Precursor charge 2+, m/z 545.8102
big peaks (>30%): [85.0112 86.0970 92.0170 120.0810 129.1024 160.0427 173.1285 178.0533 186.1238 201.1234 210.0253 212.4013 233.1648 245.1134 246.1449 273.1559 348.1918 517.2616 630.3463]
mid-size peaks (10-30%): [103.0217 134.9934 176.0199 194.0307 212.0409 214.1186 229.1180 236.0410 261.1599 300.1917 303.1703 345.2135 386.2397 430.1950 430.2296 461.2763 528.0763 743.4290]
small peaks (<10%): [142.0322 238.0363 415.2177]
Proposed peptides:
* SLFLISGKPE 99%
Chemical formula: C51H83N11O15
Precursor mass error: -1.1 ppm
Explained intensity: 41%
Bonds covered: 6 of 9
Protein: Basic salivary proline-rich protein 4 (PRB4, P10163)
Species: Homo sapiens
Observed mass: 1089.606 Da
Order not fixed by the main ion series: S1-L2, G7-K8, P9-E10
Peak assignments:
201.1234: b2
173.1285: a2
120.0810: immonium F
348.1918: b3
517.2616: y5
630.3463: y6
245.1134: y2
86.0970: immonium L/I
273.1559: internal SGK
386.2397: internal ISGK
430.2296: y4
743.4290: y7
461.2763: b4

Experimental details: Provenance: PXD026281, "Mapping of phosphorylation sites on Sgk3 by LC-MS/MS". The analysed material came from Homo sapiens. Recorded for this sample: strain: Sf9 insect cells (expression host); material: purified recombinant Sgk3 protein; extract: GluC digest. The digesting enzyme was Glu-C. Instrument = Q Exactive. Fragment m/z values are singly charged equivalents where a charge could be assigned, and as recorded otherwise.